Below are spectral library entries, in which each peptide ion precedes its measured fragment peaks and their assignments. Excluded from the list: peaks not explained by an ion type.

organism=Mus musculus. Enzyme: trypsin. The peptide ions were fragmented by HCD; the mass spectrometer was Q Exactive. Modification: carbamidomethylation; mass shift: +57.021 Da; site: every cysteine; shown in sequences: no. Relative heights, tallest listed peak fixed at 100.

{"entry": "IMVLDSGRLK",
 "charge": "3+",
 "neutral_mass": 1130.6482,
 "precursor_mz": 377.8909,
 "mass": [84.081, 86.097, 88.040, 104.053, 129.103, 130.087, 147.113, 185.165, 201.123, 203.122, 213.160, 217.137, 229.119, 231.117, 245.132, 280.681, 394.735, 444.272, 473.320, 509.791, 510.290, 560.354, 657.363, 658.355, 675.379, 788.464],
 "abundance": [6, 100, 2, 11, 6, 5, 6, 22, 6, 38, 7, 30, 4, 16, 9, 7, 10, 8, 4, 4, 5, 21, 1, 2, 39, 27],
 "ion": ["imm. K-NH3", "imm. L/I", "imm. D", "imm. M", "y1-H2O+", "y1-NH3+", "y1+", "internal VL-CO", "internal LD-CO", "internal MV-CO", "internal VL", "a2+", "internal LD", "internal MV", "b2+", "y5++", "y7++", "y8++", "y4+", "y9++", "y9++ 13C", "y5+", "y6-H2O+", "y6-NH3+", "y6+", "y7+"]}
How sure: 99%

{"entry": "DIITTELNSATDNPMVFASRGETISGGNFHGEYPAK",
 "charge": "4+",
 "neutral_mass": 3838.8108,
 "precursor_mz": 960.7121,
 "mass": [314.135, 315.203, 332.144, 342.204, 425.238, 443.253, 445.231, 478.266, 526.290, 560.260, 655.332, 664.327, 673.341, 709.006, 768.409, 786.419, 801.386, 818.061, 856.079, 928.106, 928.433, 951.775, 953.955, 980.801, 989.472, 1018.805, 1056.503, 1063.013, 1112.543, 1176.539, 1178.064, 1226.597, 1263.574, 1283.626, 1341.129, 1391.654, 1427.170, 1427.667, 1470.677, 1527.714],
 "abundance": [14, 22, 14, 42, 15, 29, 13, 15, 26, 12, 38, 15, 20, 10, 10, 12, 11, 24, 18, 12, 26, 21, 13, 22, 25, 29, 31, 51, 18, 12, 12, 100, 25, 36, 41, 55, 24, 50, 25, 20],
 "ion": ["internal TTE-H2O", "y3+", "internal TTE", "b3+", "b4-H2O+", "b4+", "internal ITTE", "y4+", "b5-H2O+", "y10++", "b6-H2O+", "y6+", "b6+", "y20+++", "b7-H2O+", "b7+", "y7+", "y23+++", "y24+++", "y26+++", "y26+++ 13C", "y27+++", "y18++", "y28+++", "y19++", "y29+++", "y30+++", "y20++", "y21++", "y11+", "y22++", "y23++", "y12+", "y24++", "y25++", "y26++", "y27++", "y27++ 13C", "y28++", "y29++"]}
How sure: 99%